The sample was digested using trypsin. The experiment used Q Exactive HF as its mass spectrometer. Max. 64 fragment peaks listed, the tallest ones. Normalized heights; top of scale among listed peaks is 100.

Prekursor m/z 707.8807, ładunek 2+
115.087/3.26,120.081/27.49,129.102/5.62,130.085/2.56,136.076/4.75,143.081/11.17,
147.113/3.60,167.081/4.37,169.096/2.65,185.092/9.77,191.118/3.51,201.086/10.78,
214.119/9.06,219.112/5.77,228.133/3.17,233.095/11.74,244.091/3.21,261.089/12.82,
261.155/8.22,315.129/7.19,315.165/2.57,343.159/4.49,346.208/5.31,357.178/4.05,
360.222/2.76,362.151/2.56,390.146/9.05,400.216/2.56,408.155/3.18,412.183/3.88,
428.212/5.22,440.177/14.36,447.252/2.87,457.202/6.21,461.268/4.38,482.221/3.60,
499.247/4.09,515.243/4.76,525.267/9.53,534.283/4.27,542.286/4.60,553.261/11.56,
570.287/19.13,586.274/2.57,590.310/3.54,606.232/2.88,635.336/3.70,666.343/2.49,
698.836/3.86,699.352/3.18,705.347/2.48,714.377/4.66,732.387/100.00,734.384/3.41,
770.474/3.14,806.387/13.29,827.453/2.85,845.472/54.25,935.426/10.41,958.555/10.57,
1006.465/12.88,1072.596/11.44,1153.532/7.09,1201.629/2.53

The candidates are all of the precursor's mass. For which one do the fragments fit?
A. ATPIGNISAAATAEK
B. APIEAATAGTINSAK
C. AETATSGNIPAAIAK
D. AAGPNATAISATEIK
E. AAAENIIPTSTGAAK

Candidate E. Matched b and y ions stand at 2 for A, 2 for B, 2 for C, 2 for D and 15 for E.

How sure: firm
Explained peaks: y8 = 732.387; y9 = 845.472; b6 = 570.287; b5-NH3 = 440.177; b6-NH3 = 553.261; y11 = 1072.596; b2 = 143.081; internal AE = 201.086; y10 = 958.555; b3 = 214.119; internal AEN = 315.129; b5 = 457.202; y1-H2O = 129.102; y4 = 346.208; internal AENI = 428.212; internal PTSTGA = 515.243; y8-H2O = 714.377; b4 = 343.159; y6 = 534.283; internal ENI = 357.178; y7 = 635.336; y1 = 147.113; a2 = 115.087; internal EN = 244.091; internal NI = 228.133; y5 = 447.252; y9-H2O = 827.453; a4 = 315.165; y1-NH3 = 130.085; y12 = 1201.629; b7-NH3 = 666.343